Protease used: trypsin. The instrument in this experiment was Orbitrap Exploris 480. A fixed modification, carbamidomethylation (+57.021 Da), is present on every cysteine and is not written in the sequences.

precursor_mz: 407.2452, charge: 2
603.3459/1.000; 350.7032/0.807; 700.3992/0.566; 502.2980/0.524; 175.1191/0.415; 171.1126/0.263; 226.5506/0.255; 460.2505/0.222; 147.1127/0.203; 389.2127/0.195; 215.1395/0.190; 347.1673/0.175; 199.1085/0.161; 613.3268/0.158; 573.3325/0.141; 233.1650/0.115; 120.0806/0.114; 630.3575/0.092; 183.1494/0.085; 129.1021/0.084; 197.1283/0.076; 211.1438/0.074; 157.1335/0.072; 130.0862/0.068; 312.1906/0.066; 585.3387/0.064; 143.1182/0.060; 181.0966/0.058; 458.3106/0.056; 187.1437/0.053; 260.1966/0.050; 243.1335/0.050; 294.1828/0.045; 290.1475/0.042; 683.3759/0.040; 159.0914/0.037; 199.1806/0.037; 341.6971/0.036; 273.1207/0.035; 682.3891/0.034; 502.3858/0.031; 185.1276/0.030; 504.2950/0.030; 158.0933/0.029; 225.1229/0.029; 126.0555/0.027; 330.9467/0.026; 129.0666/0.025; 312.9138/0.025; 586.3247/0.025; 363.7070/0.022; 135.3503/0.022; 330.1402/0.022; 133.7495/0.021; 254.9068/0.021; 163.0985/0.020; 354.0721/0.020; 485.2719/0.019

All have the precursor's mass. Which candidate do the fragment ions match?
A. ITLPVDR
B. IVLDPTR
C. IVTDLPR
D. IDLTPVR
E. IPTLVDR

Option E. Matching the b and y ions to the spectrum gives 6 for A, 3 for B, 3 for C, 3 for D and 9 for E.

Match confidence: very likely
Identified fragments: 603.3459 (y5), 350.7032 (y6 2+), 700.3992 (y6), 502.2980 (y4), 175.1191 (y1), 171.1126 (internal PT-CO), 389.2127 (y3), 215.1395 (internal TL), 199.1085 (internal PT), 183.1494 (a2), 197.1283 (internal TL-H2O), 211.1438 (b2), 312.1906 (b3), 585.3387 (y5-H2O), 181.0966 (internal PT-H2O), 187.1437 (internal TL-CO), 294.1828 (b3-H2O), 290.1475 (y2), 683.3759 (y6-NH3), 341.6971 (y6-H2O 2+), 273.1207 (y2-NH3), 682.3891 (y6-H2O), 158.0933 (y1-NH3), 586.3247 (y5-NH3), 485.2719 (y4-NH3)